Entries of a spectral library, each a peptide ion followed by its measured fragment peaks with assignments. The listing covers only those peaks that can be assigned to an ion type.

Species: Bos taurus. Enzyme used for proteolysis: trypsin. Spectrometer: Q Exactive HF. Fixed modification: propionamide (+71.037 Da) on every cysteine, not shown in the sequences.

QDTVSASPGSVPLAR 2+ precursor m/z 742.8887
175.119 Th, 16 <y(1)>
244.094 Th, 20 <b(2)>
327.128 Th, 18 <b(3)-H2O>
456.292 Th, 35 <y(4)>
733.884 Th, 23 <prec-H2O(2+)>
796.464 Th, 100 <y(8)>
883.502 Th, 44 <y(9)>
954.533 Th, 28 <y(10)>
1041.567 Th, 63 <y(11)>
1140.648 Th, 18 <y(12)>
Reliability: 99%

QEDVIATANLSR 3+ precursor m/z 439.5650
101.071 Th, 49 <a(1)>
102.056 Th, 23 <E immonium>
175.119 Th, 97 <y(1)>
262.151 Th, 46 <y(2)>
322.184 Th, 17 <y(6)-H2O(2+)>
328.186 Th, 17 <internal DVI>
344.147 Th, 17 <internal EDV>
355.126 Th, 20 <b(3)-H2O>
357.700 Th, 17 <y(7)-H2O(2+)>
373.136 Th, 19 <b(3)>
375.235 Th, 32 <y(3)>
454.195 Th, 45 <b(4)-H2O>
455.180 Th, 24 <b(4)-NH3>
472.206 Th, 49 <b(4)>
489.279 Th, 100 <y(4)>
560.318 Th, 82 <y(5)>
585.289 Th, 23 <b(5)>
661.362 Th, 62 <y(6)>
714.394 Th, 28 <y(7)-H2O>
732.397 Th, 24 <y(7)>
Reliability: 99%

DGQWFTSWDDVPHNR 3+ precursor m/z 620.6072
145.060 Th, 9 <a(2)>
159.092 Th, 44 <W immonium>
173.056 Th, 16 <b(2)>
175.119 Th, 19 <y(1)>
235.118 Th, 13 <internal PH>
262.138 Th, 10 <y(4)(2+)>
301.114 Th, 25 <b(3)>
306.158 Th, 8 <internal WF-CO>
334.155 Th, 7 <internal WF>
511.229 Th, 7 <y(8)-NH3(2+)>
519.744 Th, 9 <y(8)(2+)>
523.272 Th, 100 <y(4)>
613.778 Th, 8 <y(10)(2+)>
622.340 Th, 20 <y(5)>
737.375 Th, 14 <y(6)>
852.389 Th, 28 <y(7)>
1038.465 Th, 8 <y(8)>
1125.510 Th, 16 <y(9)>
1226.554 Th, 10 <y(10)>
Reliability: 99%

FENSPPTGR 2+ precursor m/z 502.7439
70.066 Th, 9 <P immonium>
74.060 Th, 5 <T immonium>
84.045 Th, 4 <E-H2O immonium>
87.056 Th, 11 <N immonium>
102.055 Th, 8 <E immonium>
112.087 Th, 4 <R-NH3 immonium>
120.081 Th, 100 <F immonium>
158.093 Th, 6 <y(1)-NH3>
174.088 Th, 6 <internal NS-CO>
175.119 Th, 46 <y(1)>
202.083 Th, 10 <internal NS>
249.123 Th, 76 <a(2)>
264.151 Th, 24 <y(5)(2+)>
277.118 Th, 52 <b(2)>
355.683 Th, 5 <y(7)-H2O(2+)>
391.163 Th, 12 <b(3)>
430.241 Th, 22 <y(4)>
460.178 Th, 4 <b(4)-H2O>
493.738 Th, 5 <prec-H2O(2+)>
510.268 Th, 7 <y(5)-NH3>
527.294 Th, 89 <y(5)>
596.319 Th, 4 <y(6)-H2O>
614.325 Th, 25 <y(6)>
711.344 Th, 13 <y(7)-NH3>
728.368 Th, 55 <y(7)>
Reliability: 99%

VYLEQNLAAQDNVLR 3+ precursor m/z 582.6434
136.076 Th, 100 <Y immonium>
175.118 Th, 54 <y(1)>
235.143 Th, 89 <a(2)>
263.138 Th, 28 <b(2)>
288.200 Th, 16 <y(2)>
363.701 Th, 16 <y(6)-H2O(2+)>
616.337 Th, 33 <y(5)>
744.396 Th, 43 <y(6)>
747.364 Th, 21 <b(6)>
815.434 Th, 67 <y(7)>
886.472 Th, 38 <y(8)>
Reliability: 99%